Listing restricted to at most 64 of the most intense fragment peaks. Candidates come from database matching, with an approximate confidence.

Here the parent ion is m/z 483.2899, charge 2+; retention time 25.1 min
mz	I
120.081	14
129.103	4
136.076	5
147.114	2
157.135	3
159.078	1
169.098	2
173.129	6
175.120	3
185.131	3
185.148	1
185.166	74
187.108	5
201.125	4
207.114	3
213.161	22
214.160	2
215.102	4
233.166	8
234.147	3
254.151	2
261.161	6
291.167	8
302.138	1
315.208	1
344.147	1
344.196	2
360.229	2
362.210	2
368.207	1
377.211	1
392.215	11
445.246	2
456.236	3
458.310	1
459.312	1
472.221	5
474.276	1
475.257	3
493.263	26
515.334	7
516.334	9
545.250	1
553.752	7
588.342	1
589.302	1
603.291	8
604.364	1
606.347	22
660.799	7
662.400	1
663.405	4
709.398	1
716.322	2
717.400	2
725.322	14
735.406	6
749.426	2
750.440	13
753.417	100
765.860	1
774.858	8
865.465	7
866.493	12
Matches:
1. VIFLTTGSK (0.99)
Modified residues: none; Monoisotopic mass: 964.5593 Da; Precursor mass error: +6.1 ppm; Share of listed intensity explained: 65%; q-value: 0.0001; Order not fixed by the main ion series: V1-I2
Fragment assignments:
120.081: immonium F
129.103: y1-H2O+
147.114: y1+
159.078: int. TG
185.166: a2+
213.161: b2+
233.166: int. IF-CO
234.147: y2+
261.161: int. IF
291.167: y3+
344.196: int. FLT-H2O
360.229: b3+
362.210: int. FLT
368.207: y7-H2O++
377.211: y7++
392.215: y4+
475.257: y5-H2O+
493.263: y5+
588.342: y6-H2O+
606.347: y6+
735.406: y7-H2O+
753.417: y7+

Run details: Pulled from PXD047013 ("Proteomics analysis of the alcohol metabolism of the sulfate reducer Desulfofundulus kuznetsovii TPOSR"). This sample is of Desulfofundulus sp. TPOSR origin. Sample conditions: strain: TPOSR (DSM 110707); genome: GCF_011393055.1; material: cells; treatment: lactate (20 mM) as electron donor; time: mid-exponential phase. Protein digestion was performed with trypsin. Instrument: Orbitrap Exploris 480, HCD.